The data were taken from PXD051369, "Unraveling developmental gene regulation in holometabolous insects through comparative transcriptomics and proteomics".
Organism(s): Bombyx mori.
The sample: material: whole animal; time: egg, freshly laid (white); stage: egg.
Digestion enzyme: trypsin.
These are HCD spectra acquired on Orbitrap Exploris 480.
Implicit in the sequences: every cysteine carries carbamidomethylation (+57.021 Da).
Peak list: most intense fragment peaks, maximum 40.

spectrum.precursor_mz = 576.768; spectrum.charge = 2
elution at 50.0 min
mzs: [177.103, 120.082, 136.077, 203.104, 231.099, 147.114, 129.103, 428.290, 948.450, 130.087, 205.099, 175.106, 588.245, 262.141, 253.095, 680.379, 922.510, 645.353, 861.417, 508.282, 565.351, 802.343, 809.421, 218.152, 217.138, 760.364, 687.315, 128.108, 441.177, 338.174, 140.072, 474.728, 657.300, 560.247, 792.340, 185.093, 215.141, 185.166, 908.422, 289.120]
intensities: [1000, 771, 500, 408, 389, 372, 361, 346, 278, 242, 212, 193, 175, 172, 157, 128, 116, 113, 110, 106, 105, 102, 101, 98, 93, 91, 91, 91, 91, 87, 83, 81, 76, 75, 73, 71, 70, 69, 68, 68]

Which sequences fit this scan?
GFSTDHFVDK (prob. 90%)

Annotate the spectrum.
ion	m/z
immonium F	120.082
y(1)-H2O	129.103
y(1)-NH3	130.087
y(1)	147.114
a(2)	177.103
b(2)	205.099
int(DH)	253.095
y(2)	262.141
int(STDH)	441.177
y(8)++	474.728
y(4)	508.282
y(6)	760.364
b(7)	792.340
y(7)	861.417
y(8)	948.450

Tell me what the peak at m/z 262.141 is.
m/z 262.141 is labelled y(2), which refers to the last 2 residues (DK), charge 1+.

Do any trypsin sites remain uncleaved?
The peptide contains none.

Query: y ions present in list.
y1, y2, y4, y6, y7 and y8.